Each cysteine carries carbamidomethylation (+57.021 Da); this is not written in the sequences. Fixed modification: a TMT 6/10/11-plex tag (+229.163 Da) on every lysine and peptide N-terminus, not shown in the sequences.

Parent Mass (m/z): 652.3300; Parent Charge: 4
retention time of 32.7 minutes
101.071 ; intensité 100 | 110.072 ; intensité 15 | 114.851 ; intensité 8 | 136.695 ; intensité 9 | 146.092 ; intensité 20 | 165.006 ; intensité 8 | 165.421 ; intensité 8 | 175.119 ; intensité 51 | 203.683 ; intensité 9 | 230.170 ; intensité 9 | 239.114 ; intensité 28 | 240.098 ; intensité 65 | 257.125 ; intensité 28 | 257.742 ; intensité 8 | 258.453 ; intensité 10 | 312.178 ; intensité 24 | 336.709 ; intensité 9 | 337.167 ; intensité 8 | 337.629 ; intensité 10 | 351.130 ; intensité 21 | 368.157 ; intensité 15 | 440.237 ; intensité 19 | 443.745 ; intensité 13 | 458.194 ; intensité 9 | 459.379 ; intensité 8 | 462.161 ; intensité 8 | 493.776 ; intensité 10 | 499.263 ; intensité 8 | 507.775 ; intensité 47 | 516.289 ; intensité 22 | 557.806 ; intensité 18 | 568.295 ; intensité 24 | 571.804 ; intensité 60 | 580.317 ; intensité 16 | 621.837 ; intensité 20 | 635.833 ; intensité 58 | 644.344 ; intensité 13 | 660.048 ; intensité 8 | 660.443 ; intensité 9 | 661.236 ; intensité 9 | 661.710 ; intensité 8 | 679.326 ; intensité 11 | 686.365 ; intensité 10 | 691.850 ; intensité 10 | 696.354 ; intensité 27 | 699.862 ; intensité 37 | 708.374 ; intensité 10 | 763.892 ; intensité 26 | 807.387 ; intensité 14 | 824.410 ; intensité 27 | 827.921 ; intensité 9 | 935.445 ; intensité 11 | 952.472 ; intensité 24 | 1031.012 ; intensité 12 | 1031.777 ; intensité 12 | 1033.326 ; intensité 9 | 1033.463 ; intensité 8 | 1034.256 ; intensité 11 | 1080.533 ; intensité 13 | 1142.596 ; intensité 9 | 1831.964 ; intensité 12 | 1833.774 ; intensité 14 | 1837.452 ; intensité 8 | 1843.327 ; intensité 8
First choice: LREEEQQQQQQQQQQQHR
Assignment confidence: 99%
Other candidates: none
Chemical formula: C102[13C]4H173N38[15N]O38; Theoretical neutral mass: 2605.2908 Da; Bond coverage: 13 of 17; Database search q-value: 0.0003; Protein: Inner nuclear membrane protein Man1 (Lemd3, Q9WU40); Order not shown by the fragments: L1-E5
Annotated peaks:
Imm-Q 101.071
b7++ 571.804
b8++ 635.833
y1 175.119
b6++ 507.775
b9++ 699.862
internal QQ 257.125
y6 824.410
y5 696.354
b10++ 763.892
y7 952.472
y2 312.178
y4 568.295
y3 440.237
Imm-H 110.072
y6-NH3 807.387
b5++ 443.745
y8 1080.533
y5-NH3 679.326
y7-NH3 935.445
whole tag 230.170
b11++ 827.921
b7 1142.596
b6-NH3++ 499.263

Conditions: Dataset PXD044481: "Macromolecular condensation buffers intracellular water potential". The origin of the sample is Mus musculus. Recorded for this sample: material: primary lung fibroblasts; tmt channels: control, hypoosmotic, hyperosmotic, low temperature, high temperature (duplicates) mixed in one run. Proteolysis was carried out with trypsin. Spectra from Q Exactive, fragmentation method HCD.